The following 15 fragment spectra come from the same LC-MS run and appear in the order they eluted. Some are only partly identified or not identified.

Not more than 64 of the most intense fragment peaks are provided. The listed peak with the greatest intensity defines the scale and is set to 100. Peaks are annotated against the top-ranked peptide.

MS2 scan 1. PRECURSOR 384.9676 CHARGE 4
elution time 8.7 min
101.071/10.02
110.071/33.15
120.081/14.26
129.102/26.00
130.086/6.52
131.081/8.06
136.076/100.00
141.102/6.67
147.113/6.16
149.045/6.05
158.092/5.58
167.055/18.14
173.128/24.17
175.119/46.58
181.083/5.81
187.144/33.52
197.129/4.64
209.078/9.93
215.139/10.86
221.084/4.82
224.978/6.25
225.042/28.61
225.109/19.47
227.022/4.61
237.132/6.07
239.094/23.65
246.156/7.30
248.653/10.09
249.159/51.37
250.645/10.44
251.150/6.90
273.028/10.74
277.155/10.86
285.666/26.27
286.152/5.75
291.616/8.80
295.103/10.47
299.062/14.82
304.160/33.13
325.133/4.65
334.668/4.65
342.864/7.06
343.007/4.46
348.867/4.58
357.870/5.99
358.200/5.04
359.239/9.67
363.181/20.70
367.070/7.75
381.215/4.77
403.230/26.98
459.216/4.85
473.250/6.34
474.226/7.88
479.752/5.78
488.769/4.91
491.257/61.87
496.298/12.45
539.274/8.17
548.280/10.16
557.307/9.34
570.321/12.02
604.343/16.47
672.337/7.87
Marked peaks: y1 (175.12) | y2 (304.16) | y3 (403.23) | y4^2 (250.65) | y5 (557.31) | y6 (672.34) | y8^2 (479.75) | y9^2 (548.28) | y1-NH3 (158.09) | y2-H2O (286.15) | y9-H2O^2 (539.27) | internal TK[Carbamidomethyl]DG (459.22) | imm. H (110.07)
Candidate: KTIVHTK[Carbamidomethyl]DGPVER 65% / KTIVH[Carbamidomethyl]TKDGPVER 5%

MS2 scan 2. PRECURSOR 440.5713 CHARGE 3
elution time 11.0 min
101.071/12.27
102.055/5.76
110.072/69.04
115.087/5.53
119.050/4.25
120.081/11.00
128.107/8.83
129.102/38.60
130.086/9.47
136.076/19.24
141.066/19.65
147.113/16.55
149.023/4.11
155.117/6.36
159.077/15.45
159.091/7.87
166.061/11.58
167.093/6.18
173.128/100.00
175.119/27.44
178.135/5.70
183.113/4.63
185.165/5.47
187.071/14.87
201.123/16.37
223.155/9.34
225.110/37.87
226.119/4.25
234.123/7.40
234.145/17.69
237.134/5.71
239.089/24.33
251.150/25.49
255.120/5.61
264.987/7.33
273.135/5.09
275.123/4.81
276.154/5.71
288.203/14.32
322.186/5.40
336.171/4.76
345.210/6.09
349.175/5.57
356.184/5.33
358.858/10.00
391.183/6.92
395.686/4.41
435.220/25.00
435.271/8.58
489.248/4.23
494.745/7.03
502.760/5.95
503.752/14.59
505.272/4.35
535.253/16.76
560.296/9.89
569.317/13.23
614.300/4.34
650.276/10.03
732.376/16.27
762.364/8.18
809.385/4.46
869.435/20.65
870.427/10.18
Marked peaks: y1 (175.12) | y2 (288.20) | y4 (569.32) | y5 (732.38) | y6 (869.44) | y6^2 (435.22) | y7^2 (503.75) | y7^3 (336.17) | y8^2 (560.30) | b2 (201.12) | y4-H2O^2 (276.15) | y7-H2O^2 (494.75) | b2-H2O (183.11) | a2 (173.13) | internal LH-CO (223.16) | internal LH (251.15) | internal HH (275.12) | imm. H (110.07) | imm. Y (136.08)
Candidate: TVLHHYSH[Carbamidomethyl]LR 75%

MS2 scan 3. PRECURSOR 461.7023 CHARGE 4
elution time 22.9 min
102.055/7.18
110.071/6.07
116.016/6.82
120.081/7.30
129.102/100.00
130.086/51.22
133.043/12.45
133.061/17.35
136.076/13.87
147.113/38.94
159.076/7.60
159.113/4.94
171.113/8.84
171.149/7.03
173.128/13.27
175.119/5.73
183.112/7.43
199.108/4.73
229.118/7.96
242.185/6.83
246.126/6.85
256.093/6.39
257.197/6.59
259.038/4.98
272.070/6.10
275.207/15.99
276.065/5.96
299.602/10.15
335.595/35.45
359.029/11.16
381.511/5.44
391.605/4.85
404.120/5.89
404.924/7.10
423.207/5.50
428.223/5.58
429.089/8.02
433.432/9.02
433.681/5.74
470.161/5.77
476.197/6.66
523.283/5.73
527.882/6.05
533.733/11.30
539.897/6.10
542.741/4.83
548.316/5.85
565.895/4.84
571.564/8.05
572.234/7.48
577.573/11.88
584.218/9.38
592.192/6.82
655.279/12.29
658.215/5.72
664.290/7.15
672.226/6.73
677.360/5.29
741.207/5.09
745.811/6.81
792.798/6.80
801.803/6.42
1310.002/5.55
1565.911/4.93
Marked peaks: y1 (147.11) | y2 (275.21) | y4 (548.32) | y5 (677.36) | y11^2 (664.29) | y14^3 (577.57) | y14^4 (433.43) | b2 (229.12) | b6 (741.21) | y1-H2O (129.10) | y1-NH3 (130.09) | y2-H2O (257.20) | y11-H2O^2 (655.28) | internal DC[Carbamidomethyl]Q (404.12) | imm. E (102.06) | imm. C(cam) (133.04) | y14^4+i (433.68)
Candidate: IDC[Carbamidomethyl]QDAPTVEEC[Carbamidomethyl]IKK with a calcium ion in place of two protons (+37.947 Da) (unlocalised) 90%

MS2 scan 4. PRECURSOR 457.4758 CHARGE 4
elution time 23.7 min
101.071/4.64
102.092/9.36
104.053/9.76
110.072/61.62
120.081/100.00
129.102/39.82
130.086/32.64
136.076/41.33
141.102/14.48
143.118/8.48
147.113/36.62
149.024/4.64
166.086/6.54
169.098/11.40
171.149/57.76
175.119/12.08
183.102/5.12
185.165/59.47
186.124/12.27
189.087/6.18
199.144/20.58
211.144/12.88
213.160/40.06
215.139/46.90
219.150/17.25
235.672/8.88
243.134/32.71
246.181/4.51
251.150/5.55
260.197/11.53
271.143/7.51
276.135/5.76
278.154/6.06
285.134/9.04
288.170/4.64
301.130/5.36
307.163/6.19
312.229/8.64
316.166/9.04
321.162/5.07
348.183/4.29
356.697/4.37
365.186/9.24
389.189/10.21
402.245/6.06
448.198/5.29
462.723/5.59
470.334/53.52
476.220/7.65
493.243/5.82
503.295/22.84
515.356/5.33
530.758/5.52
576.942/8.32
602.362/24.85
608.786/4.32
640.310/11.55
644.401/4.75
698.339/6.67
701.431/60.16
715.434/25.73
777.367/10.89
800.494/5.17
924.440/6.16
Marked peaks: y1 (147.11) | y2 (278.15) | y3 (365.19) | y4 (493.24) | y5 (640.31) | y6 (777.37) | y6^2 (389.19) | y7 (924.44) | y7^2 (462.72) | y1-H2O (129.10) | y1-NH3 (130.09) | y4-NH3 (476.22) | a2 (219.15) | internal HYF (448.20) | imm. Q (101.07) | imm. M (104.05) | imm. H (110.07) | imm. F (120.08) | imm. Y (136.08)
Candidate: VFK[Carbamidomethyl]GNHYFHFQSMK 30% / VFKGNH[Carbamidomethyl]YFHFQSMK 20% / [Carbamidomethyl]-VFKGNHYFHFQSMK 15%

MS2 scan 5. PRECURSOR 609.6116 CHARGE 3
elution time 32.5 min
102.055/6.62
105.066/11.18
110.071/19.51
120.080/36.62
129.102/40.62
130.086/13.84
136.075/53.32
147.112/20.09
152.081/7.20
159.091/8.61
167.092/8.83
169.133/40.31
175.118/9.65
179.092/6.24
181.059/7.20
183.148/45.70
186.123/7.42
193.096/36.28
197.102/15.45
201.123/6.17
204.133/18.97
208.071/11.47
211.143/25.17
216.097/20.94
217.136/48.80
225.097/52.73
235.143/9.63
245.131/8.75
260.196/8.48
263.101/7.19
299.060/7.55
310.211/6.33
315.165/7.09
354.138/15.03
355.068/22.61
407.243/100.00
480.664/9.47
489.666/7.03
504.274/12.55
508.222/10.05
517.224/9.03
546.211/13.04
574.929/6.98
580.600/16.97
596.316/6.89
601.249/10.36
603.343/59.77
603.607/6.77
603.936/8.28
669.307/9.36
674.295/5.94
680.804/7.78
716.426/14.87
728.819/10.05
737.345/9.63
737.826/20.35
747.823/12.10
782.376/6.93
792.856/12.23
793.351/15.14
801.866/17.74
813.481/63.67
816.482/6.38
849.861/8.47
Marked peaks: y1 (147.11) | y2 (204.13) | y3^2 (167.09) | y12^2 (680.80) | y13^2 (737.35) | y14^2 (801.87) | y15^3 (580.60) | b2 (225.10) | b3 (354.14) | b13^2 (747.82) | y1-H2O (129.10) | y1-NH3 (130.09) | y2-H2O (186.12) | y3-H2O (315.17) | y14-H2O^2 (792.86) | y14-NH3^2 (793.35) | a2 (197.10) | parent-H2O^3 (603.61) | parent-NH3^3 (603.94) | imm. E (102.06) | imm. H (110.07) | imm. Y (136.08)
Candidate: SHELISQAQGYLEEGK + a calcium ion in place of two protons (+37.947 Da) (site open) 40%

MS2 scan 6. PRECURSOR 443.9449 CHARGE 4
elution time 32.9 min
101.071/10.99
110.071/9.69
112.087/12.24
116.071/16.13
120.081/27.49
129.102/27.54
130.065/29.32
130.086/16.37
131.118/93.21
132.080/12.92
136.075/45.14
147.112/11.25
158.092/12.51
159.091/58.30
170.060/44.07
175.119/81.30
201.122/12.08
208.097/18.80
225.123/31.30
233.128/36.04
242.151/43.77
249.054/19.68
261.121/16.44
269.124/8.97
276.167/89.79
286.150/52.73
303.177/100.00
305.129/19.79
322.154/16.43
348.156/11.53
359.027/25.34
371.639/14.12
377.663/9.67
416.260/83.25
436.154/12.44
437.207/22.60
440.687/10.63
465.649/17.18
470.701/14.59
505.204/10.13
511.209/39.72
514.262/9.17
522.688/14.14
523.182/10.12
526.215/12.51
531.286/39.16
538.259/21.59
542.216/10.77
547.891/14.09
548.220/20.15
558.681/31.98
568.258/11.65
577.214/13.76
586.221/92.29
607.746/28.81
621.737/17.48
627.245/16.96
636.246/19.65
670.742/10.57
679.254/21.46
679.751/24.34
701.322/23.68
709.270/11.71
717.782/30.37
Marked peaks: -
Candidate: no confident match

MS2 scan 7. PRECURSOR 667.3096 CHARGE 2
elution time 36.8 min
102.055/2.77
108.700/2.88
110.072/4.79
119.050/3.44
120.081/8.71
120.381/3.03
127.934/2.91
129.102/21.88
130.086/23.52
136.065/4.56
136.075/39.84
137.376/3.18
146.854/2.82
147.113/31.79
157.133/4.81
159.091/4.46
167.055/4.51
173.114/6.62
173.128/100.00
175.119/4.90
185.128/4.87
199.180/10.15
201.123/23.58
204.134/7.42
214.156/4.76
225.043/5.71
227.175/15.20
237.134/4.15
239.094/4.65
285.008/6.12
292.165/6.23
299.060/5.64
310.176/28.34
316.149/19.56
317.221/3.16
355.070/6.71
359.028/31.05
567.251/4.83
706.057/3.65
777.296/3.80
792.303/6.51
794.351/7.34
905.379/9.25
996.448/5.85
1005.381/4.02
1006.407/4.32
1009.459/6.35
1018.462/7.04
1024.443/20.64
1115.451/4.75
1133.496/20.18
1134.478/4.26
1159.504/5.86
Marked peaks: y1 (147.11) | y2 (310.18) | y6 (792.30) | y7 (905.38) | y8 (1018.46) | y9 (1133.50) | y9^2 (567.25) | b2 (201.12) | b3 (316.15) | b7 (794.35) | b9 (1024.44) | y1-H2O (129.10) | y1-NH3 (130.09) | y2-H2O (292.17) | a2 (173.13) | a9 (996.45) | internal LL-CO (199.18) | internal LL (227.18) | imm. E (102.06) | imm. Y (136.08)
Candidate: SIDLLDDTEYK, carrying a sodium ion in place of a proton (+21.982 Da) at an undetermined site 90%

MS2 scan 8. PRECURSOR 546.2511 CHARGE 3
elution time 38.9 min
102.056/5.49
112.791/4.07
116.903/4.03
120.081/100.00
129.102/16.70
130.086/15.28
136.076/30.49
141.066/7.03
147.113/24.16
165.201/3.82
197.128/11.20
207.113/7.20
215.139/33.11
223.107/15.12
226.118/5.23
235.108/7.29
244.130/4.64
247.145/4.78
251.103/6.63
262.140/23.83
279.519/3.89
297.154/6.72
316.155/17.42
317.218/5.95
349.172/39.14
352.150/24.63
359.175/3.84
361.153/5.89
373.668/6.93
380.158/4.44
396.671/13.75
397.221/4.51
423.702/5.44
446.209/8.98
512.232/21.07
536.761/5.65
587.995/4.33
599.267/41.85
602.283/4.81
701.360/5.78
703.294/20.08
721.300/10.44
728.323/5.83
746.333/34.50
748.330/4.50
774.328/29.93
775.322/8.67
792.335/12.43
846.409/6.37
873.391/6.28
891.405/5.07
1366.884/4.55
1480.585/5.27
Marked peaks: y1 (147.11) | y2 (262.14) | y3 (349.17) | y4 (512.23) | y5 (599.27) | y6 (746.33) | y6^2 (373.67) | b7 (721.30) | b8 (792.34) | b9 (891.41) | y1-H2O (129.10) | y1-NH3 (130.09) | y2-H2O (244.13) | y6-H2O (728.32) | b7-H2O (703.29) | b8-H2O (774.33) | b8-NH3 (775.32) | b9-H2O (873.39) | internal FS-CO (207.11) | internal SY-CO (223.11) | internal FS (235.11) | internal VF (247.15) | internal SY (251.10) | imm. F (120.08) | imm. Y (136.08)
Candidate: ELANGVDAVFSYSDK with a sodium ion in place of a proton (+21.982 Da) (unlocalised) 90%

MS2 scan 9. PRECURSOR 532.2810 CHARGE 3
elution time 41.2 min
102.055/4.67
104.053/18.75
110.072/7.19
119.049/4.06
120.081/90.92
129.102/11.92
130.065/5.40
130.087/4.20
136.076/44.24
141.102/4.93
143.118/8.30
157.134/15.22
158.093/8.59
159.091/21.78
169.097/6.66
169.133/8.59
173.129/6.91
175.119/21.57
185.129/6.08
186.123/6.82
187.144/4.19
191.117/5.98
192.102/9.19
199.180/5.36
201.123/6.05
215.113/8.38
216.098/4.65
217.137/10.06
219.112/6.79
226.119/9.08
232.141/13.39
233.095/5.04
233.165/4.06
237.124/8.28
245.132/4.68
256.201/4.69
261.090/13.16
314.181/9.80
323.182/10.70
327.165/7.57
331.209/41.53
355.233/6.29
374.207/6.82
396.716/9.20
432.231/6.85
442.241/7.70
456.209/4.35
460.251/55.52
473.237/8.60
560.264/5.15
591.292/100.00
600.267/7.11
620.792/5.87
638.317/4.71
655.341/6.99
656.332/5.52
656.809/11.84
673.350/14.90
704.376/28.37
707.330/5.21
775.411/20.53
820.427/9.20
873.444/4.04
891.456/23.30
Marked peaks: y1 (175.12) | y2 (232.14) | y3 (331.21) | y4 (460.25) | y5 (591.29) | y6 (704.38) | y7 (775.41) | b4 (473.24) | b4^2 (237.12) | b5 (560.26) | b6 (673.35) | b7 (820.43) | b8 (891.46) | y1-NH3 (158.09) | y2-NH3 (215.11) | y3-NH3 (314.18) | y4-H2O (442.24) | b3-NH3 (327.17) | b4-NH3 (456.21) | b6-H2O (655.34) | b8-H2O (873.44) | internal AI-CO (157.13) | internal SL-CO (173.13) | internal AI (185.13) | internal FA-CO (191.12) | internal SL (201.12) | internal IM-CO (217.14) | internal FA (219.11) | internal ME-CO (233.10) | internal IM (245.13) | internal ME (261.09) | imm. E (102.06) | imm. M (104.05) | imm. F (120.08)
Candidate: TGK[Carbamidomethyl]ESLFAIMEVGR 40% / [Carbamidomethyl]-TGKESLFAIMEVGR 30%

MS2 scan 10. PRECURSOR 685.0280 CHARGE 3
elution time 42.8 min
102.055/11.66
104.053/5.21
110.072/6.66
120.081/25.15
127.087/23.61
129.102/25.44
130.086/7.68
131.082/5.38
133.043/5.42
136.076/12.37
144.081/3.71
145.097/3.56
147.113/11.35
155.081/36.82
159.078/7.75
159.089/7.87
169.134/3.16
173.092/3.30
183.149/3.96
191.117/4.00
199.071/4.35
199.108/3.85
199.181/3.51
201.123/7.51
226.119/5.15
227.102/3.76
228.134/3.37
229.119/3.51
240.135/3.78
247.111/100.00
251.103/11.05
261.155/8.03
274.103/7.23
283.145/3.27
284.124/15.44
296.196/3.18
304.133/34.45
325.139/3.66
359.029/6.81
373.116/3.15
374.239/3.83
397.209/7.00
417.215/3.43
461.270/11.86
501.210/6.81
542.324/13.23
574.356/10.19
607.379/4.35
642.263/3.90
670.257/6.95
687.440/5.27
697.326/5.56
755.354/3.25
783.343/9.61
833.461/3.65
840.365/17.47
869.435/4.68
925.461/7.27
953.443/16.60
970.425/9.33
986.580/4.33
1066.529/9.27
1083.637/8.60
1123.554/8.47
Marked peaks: y1 (147.11) | y2 (261.16) | y2^2 (131.08) | y3 (374.24) | y4 (461.27) | y5 (574.36) | y6 (687.44) | y9 (986.58) | y10 (1083.64) | y10^2 (542.32) | b4 (501.21) | b6 (697.33) | b9 (970.43) | y1-H2O (129.10) | y1-NH3 (130.09) | imm. E (102.06) | imm. C(cam) (133.04)
Candidate: KPC[Carbamidomethyl]DPVGSEPGELLLSLNK 99%
Molecular formula: C89H149N23O30S
Error: +2.9 ppm
Cleavages seen: 10 of 18
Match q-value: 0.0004

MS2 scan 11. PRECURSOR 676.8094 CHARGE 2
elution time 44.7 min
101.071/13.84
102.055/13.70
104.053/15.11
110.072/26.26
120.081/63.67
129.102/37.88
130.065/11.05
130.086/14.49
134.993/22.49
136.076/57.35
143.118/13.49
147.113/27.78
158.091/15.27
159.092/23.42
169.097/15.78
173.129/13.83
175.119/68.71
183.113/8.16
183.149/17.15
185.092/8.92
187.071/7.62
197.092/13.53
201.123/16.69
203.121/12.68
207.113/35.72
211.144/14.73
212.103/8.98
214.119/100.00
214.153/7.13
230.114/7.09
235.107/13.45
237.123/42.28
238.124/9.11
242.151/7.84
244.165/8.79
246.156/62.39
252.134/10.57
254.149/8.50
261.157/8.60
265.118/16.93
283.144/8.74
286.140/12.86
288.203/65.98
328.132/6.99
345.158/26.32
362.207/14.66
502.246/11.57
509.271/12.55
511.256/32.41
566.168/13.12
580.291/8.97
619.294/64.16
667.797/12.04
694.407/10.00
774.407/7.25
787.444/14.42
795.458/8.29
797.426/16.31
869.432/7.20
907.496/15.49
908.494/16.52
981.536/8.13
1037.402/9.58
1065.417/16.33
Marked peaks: -
Candidate: unassigned

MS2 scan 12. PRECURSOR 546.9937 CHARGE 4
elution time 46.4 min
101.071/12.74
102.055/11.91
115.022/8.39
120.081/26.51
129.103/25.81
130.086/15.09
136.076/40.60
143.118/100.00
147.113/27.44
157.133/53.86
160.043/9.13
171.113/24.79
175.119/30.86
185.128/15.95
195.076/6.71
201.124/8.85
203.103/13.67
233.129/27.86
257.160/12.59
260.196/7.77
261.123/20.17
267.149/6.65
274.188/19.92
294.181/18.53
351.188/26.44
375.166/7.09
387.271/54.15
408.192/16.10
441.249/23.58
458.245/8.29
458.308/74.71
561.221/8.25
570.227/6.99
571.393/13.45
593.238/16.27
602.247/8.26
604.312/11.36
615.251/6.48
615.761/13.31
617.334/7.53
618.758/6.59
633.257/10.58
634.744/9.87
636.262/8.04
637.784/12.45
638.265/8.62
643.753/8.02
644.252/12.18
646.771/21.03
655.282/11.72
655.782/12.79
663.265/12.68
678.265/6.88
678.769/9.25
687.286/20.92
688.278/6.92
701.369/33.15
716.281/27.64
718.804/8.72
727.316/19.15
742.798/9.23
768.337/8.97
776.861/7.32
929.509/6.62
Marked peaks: y1 (147.11) | y2 (294.18) | y3 (441.25) | y4 (604.31) | y5 (701.37) | y5^2 (351.19) | y12^2 (727.32) | y13^2 (776.86) | b2 (171.11) | b6 (633.26) | y1-H2O (129.10) | y1-NH3 (130.09) | y12-NH3^2 (718.80) | y13-NH3^2 (768.34) | b6-H2O (615.25) | a2 (143.12) | internal PYF (408.19) | imm. Q (101.07) | imm. E (102.06) | imm. F (120.08) | imm. Y (136.08)
Candidate: GLEM[Oxidation]DAVAVTEEGQPYFFK, carrying a potassium ion in place of a proton (+37.956 Da) at an undetermined site 40%

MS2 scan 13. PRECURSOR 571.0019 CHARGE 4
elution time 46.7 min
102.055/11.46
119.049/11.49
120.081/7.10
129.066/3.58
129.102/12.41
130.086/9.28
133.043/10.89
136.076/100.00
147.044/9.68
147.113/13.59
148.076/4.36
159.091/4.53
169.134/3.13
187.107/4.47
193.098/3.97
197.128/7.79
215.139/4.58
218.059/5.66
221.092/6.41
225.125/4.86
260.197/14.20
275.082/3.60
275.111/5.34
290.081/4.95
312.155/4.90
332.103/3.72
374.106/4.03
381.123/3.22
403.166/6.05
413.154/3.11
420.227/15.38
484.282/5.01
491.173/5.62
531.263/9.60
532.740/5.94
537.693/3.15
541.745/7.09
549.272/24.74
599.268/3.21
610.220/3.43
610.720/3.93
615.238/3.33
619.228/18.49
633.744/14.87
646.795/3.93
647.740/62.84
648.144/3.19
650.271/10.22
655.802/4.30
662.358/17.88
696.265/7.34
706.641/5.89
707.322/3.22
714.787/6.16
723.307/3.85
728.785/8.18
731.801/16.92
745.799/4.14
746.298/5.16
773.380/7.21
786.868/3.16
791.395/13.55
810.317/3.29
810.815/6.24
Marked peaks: y1 (147.11) | y2 (260.20) | y3 (420.23) | y4 (549.27) | y5 (662.36) | y6 (791.40) | y11^2 (655.80) | y13^2 (786.87) | b2 (221.09) | b3 (381.12) | y1-H2O (129.10) | y1-NH3 (130.09) | y4-H2O (531.26) | y6-H2O (773.38) | y11-H2O^2 (646.80) | a2 (193.10) | internal PV-CO (169.13) | internal PV (197.13) | internal GC[Carbamidomethyl] (218.06) | internal C[Carbamidomethyl]N (275.08) | internal EC[Carbamidomethyl] (290.08) | internal GC[Carbamidomethyl]N (332.10) | internal IEC[Carbamidomethyl] (403.17) | imm. E (102.06) | imm. C(cam) (133.04) | imm. Y (136.08)
Candidate: YGC[Carbamidomethyl]NVDYVLDGPVEIEC[Carbamidomethyl]LK with a calcium ion in place of two protons (+37.947 Da); the site is not settled 90%

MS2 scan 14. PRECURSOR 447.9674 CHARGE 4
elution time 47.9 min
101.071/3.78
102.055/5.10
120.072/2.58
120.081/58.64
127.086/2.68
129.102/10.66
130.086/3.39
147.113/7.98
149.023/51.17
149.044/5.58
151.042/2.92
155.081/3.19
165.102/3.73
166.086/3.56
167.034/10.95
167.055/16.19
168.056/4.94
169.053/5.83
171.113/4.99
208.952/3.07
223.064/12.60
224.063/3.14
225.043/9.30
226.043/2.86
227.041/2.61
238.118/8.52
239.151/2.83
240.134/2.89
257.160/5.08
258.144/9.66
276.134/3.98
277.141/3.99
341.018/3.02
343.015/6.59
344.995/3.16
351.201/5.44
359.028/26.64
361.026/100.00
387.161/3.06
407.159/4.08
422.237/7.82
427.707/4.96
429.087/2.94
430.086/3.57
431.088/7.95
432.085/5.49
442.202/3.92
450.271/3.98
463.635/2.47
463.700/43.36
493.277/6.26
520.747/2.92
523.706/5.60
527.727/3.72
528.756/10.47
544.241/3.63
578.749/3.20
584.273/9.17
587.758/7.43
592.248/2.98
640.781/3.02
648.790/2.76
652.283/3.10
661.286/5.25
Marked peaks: y1 (147.11) | y3 (422.24) | y4 (493.28) | y9^2 (544.24) | y10^2 (587.76) | y11^2 (661.29) | b2 (171.11) | y1-H2O (129.10) | y1-NH3 (130.09) | y2-H2O (257.16) | y2-NH3 (258.14) | y10-H2O^2 (578.75) | y11-H2O^2 (652.28) | b4-H2O (351.20) | b5-H2O (450.27) | imm. Q (101.07) | imm. E (102.06) | imm. F (120.08)
Candidate: LGPTVFSADIQEAFQK, carrying a calcium ion in place of two protons (+37.947 Da) at an undetermined site 40%

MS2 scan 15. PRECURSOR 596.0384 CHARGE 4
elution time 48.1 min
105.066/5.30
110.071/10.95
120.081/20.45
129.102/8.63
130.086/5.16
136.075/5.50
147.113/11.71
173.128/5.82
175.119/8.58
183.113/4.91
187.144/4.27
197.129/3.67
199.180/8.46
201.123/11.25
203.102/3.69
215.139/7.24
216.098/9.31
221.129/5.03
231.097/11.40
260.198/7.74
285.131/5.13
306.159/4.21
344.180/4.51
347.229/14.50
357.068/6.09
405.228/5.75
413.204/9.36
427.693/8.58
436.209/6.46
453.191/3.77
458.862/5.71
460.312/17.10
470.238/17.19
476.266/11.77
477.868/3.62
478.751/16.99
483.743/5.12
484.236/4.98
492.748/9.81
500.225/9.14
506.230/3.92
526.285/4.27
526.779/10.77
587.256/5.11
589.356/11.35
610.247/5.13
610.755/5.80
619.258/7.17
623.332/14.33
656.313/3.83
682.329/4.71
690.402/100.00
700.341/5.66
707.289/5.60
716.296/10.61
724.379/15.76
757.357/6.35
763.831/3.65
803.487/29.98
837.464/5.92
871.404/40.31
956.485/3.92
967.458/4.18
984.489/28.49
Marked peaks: y1 (175.12) | y2 (306.16) | y3 (405.23) | y4 (476.27) | y5 (623.33) | y6 (724.38) | y7 (837.46) | b13^2 (716.30) | b13-H2O^2 (707.29) | b14-H2O^2 (763.83) | imm. H (110.07) | imm. F (120.08)
Candidate: EVSC[Carbamidomethyl]SIPPTIDHGIITFAVMR and a calcium ion in place of two protons (+37.947 Da), position not fixed by the fragments 40%

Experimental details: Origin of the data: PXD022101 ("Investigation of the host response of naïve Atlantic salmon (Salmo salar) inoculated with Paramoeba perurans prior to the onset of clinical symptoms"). The sample was prepared from Salmo salar. Serum diluted in Tris/SDS buffer, reduced with DTT, FASP clean-up, iodoacetamide alkylation, trypsin digestion, C18 StageTip desalting; 60 min C18 nanoLC gradient, Q Exactive data-dependent top-12 HCD, label-free. Cleaved with trypsin. Fragmentation: HCD; instrument: Q Exactive.